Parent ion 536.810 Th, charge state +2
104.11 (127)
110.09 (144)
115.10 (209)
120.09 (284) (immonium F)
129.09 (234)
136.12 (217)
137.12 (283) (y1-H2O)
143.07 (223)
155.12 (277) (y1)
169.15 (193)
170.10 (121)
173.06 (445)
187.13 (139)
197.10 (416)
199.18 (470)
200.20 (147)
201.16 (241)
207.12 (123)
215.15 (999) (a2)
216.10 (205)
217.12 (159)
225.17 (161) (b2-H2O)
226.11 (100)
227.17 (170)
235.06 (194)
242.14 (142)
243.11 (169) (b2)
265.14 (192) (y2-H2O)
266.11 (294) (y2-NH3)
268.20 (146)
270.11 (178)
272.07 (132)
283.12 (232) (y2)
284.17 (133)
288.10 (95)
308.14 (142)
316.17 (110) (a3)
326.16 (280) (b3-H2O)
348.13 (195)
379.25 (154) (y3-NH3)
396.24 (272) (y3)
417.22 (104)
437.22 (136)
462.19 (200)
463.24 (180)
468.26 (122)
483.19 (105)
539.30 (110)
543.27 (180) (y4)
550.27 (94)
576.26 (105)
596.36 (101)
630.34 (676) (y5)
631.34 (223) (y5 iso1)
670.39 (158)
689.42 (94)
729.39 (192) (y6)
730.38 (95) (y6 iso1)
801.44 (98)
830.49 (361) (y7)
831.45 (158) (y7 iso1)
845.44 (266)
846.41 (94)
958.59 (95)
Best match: EITVSFLQK[+8.0142] (very strong)
Calculated mass: 1071.6056 Da | Bond coverage: 7 of 8 | Precursor neutral mass: 1071.605 Da | Residues whose order the peaks leave open: E1-I2

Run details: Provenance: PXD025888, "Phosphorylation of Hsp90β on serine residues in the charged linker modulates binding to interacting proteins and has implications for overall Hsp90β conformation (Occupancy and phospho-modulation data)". Origin (species): Homo sapiens. For these measurements the instrument was Orbitrap Fusion. Fragments were measured at unit resolution, so match them within 0.5 m/z.